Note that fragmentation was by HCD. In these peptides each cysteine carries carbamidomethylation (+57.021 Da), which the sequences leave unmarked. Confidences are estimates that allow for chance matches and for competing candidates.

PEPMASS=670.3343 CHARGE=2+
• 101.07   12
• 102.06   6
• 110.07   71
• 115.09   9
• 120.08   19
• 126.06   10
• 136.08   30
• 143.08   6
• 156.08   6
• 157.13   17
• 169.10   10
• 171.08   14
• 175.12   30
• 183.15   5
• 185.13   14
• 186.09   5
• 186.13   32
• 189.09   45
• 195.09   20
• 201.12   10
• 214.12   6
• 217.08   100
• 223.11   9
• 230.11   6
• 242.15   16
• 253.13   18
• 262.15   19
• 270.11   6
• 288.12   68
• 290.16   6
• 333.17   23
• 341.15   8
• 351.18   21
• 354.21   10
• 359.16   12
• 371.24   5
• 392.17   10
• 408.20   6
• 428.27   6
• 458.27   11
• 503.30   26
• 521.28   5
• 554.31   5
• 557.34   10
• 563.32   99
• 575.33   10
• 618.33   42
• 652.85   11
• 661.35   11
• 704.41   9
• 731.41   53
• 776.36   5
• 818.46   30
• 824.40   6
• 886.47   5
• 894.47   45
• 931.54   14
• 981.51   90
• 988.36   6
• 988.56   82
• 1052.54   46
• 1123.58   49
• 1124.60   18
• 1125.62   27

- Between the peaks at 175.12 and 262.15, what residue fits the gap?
  The gap comes to 87.03. The residue that fits is serine (S), residue mass 87.03.

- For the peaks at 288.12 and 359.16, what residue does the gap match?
  Between the peaks lies a gap of 71.04, matching alanine (A), for which the residue mass is 71.04.

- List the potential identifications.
  SEAASYLDQISR - 0.99

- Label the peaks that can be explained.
  b2 = 217.08, y8 = 981.51, b3 = 288.12, y6 = 731.41, y10 = 1123.58, y9 = 1052.54, a2 = 189.09, y7 = 894.47, y5 = 618.33, immonium Y = 136.08, y1 = 175.12, y4 = 503.30, y2 = 262.15, int(QI) = 242.15, b4 = 359.16, immonium Q = 101.07, int(IS) = 201.12, int(AA-CO) = 115.09, b4-H2O = 341.15, immonium E = 102.06, int(AAS) = 230.11, int(AA) = 143.08, b3-H2O = 270.11

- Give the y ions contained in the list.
  y1, y2, y4, y5, y6, y7, y8, y9 and y10.

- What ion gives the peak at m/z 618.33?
  Peak at m/z 618.33, assigned y5: the last 5 residues (DQISR), charge 1+.

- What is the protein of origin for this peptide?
  Proteasome activator complex subunit 3 (PSME3, P61289), residues 170 to 181.